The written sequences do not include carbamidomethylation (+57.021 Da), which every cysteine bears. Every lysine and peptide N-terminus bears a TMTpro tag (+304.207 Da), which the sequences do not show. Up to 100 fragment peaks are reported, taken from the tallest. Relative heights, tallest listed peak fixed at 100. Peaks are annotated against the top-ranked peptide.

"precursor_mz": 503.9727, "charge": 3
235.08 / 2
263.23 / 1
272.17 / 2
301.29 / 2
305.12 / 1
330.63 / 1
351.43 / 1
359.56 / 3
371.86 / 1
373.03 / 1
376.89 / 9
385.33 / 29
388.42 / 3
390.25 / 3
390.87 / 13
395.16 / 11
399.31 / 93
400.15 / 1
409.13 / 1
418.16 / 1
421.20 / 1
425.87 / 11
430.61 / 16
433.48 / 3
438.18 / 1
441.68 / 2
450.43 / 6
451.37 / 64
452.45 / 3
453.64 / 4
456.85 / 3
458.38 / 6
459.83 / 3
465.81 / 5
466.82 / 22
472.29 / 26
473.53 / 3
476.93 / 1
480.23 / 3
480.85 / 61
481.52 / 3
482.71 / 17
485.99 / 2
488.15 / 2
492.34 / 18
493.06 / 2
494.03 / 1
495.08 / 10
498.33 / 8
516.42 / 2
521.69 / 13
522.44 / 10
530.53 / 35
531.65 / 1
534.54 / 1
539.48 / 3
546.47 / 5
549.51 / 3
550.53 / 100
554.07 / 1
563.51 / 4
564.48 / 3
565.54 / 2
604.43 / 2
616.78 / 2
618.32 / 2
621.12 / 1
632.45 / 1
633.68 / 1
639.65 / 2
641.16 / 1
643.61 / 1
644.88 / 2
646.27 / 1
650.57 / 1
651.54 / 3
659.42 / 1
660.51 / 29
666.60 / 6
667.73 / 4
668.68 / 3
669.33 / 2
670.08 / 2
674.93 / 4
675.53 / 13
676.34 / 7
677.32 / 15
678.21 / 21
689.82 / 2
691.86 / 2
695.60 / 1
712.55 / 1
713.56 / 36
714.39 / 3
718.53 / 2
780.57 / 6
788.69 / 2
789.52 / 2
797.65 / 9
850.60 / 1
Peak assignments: 451.37 (y1), 550.53 (y2), 713.56 (y3), 425.87 (y4²⁺), 482.71 (y5²⁺), 539.48 (y6²⁺), 546.47 (b2), 660.51 (b3), 797.65 (b4), 399.31 (b4²⁺), 480.85 (b5²⁺), 530.53 (b6²⁺), 780.57 (b4-NH3), 498.33 (parent-H2O³⁺), 452.45 (y1+i), 714.39 (y3+i)
Top candidate: QLNHYVK (0.99)
Modified residues: only the fixed ones; Matched intensity: 56%; Cleavages seen: 6 of 6; From protein: E3 SUMO-protein ligase NSE2 (NSMCE2, Q96MF7); Position in protein: 74-80; Measured neutral mass: 1508.896 Da; Residues whose order the peaks leave open: none

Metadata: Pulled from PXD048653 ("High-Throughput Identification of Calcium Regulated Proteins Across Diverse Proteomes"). The sample was taken from Homo sapiens. Experimental condition: strain: HEK293T; material: cell lysate, soluble fraction after heating; treatment: thermal gradient 42-62 °C (PISA). Proteolysis: trypsin. Fragmentation was carried out by CID, with Orbitrap Eclipse as the instrument. Fragment tolerance: 0.5 m/z.